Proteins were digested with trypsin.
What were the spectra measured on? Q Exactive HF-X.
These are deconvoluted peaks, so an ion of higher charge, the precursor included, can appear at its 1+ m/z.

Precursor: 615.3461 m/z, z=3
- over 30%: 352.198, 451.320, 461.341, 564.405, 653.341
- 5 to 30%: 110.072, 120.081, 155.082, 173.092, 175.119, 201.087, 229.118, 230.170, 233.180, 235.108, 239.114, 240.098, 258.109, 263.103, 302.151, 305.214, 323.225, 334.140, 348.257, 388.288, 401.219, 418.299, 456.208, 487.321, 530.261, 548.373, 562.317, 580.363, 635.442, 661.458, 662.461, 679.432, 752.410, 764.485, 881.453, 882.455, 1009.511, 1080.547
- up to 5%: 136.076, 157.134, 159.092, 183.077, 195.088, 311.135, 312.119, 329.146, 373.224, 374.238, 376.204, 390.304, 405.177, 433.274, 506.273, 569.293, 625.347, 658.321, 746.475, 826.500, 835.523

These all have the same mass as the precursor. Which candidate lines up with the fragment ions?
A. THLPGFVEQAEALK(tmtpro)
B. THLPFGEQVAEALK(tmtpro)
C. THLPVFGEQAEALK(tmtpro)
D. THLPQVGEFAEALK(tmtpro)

The answer is A. b and y ions that find a matching peak: 13 for A, 10 for B, 11 for C and 9 for D.

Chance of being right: 99%
Assignments: 451.320: y_1 | 564.405: y_2 | 352.198: b_3 | 653.341: b_6 | 752.410: b_7 | 239.114: b_2 | 635.442: y_3 | 110.072: Imm-H | 120.081: Imm-F | 305.214: tag ion | 240.098: int(EQ-H2O) | 201.087: int(AE) | 302.151: int(PGF) | 764.485: y_4 | 530.261: int(PGFVE) | 155.082: int(PG) | 258.109: int(EQ) | 401.219: int(PGFV) | 1009.511: b_9 | 881.453: b_8 | 1080.547: b_10 | 173.092: int(AE-CO) | 229.118: int(VE) | 835.523: y_5 | 658.321: int(PGFVEQ) | 311.135: int(EQA-H2O) | 625.347: a_6 | 506.273: b_5 | 183.077: int(AE-H2O) | 329.146: int(EQA) | 746.475: y_4-H2O